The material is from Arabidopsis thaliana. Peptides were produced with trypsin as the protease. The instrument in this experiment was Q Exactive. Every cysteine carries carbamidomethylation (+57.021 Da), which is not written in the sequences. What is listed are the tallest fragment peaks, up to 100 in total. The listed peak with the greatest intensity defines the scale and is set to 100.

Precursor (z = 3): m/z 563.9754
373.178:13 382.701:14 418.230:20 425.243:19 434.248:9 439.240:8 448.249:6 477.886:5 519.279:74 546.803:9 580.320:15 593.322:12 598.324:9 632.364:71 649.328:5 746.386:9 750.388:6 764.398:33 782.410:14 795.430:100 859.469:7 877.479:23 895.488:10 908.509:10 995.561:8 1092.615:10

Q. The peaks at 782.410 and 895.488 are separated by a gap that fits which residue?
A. Here the gap is 113.078, a match for leucine or isoleucine (L/I) with its residue mass of 113.084.

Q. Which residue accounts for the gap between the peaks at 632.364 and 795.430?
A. The step is 163.066; tyrosine (Y) has residue mass 163.063 and matches it.

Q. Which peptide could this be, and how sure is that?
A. {"EKKPDPSIYITAAEK": 0.99}

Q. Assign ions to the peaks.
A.
382.701 b7-H2O^2
418.230 y4
439.240 b8-H2O^2
448.249 b8^2
519.279 y5
546.803 y10^2
580.320 b5-H2O
598.324 b5
632.364 y6
764.398 b7-H2O
782.410 b7
795.430 y7
877.479 b8-H2O
895.488 b8
908.509 y8
995.561 y9
1092.615 y10

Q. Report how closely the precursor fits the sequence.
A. The m/z calculates to 563.9734, so the error is +3.5 ppm.

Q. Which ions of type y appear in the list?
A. y4, y5, y6, y7, y8, y9 and y10.

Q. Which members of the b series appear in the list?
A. b5, b7 and b8.

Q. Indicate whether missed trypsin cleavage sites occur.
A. Missed cleavages: 1; C-terminal to K2.